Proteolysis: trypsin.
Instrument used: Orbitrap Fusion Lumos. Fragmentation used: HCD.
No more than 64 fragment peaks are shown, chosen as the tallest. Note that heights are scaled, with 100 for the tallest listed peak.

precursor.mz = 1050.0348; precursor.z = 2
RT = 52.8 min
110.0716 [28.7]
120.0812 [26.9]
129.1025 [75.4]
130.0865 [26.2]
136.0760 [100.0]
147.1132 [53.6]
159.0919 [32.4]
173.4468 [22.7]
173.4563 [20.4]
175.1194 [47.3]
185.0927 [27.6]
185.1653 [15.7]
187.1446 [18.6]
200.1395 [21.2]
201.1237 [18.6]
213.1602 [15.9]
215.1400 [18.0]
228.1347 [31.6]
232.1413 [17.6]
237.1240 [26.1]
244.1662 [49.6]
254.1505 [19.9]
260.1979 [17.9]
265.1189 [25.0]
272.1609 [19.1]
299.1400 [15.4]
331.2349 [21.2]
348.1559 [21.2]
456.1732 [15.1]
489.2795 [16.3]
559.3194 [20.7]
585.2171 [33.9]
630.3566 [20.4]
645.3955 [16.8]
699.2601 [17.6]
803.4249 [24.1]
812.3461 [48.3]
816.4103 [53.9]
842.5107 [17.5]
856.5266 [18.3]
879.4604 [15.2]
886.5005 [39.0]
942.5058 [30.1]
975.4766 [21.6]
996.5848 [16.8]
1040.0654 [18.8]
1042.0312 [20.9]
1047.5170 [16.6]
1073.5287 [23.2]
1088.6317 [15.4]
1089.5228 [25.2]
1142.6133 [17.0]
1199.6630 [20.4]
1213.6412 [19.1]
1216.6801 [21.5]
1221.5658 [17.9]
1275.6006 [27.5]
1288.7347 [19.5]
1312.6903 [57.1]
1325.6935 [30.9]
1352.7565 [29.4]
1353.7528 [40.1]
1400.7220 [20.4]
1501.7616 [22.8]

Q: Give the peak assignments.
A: 129.10 -> y1-H2O+; 130.09 -> y1-NH3+; 147.11 -> y1+; 185.09 -> a2+; 228.13 -> int GVA; 260.20 -> y2+; 331.23 -> y3+; 456.17 -> b4+; 585.22 -> b5+; 645.40 -> y7+; 699.26 -> b6+; 812.35 -> b7+; 1088.63 -> y11+; 1199.66 -> y12-NH3+

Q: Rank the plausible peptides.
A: [Gln->pyro-Glu]-QTENENLAQSIKDGTGVAIK
Assignment confidence: 0.99

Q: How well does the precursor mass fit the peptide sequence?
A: The error is +0.4 ppm relative to the theoretical m/z of 1050.0344.

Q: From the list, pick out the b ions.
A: b4, b5, b6 and b7.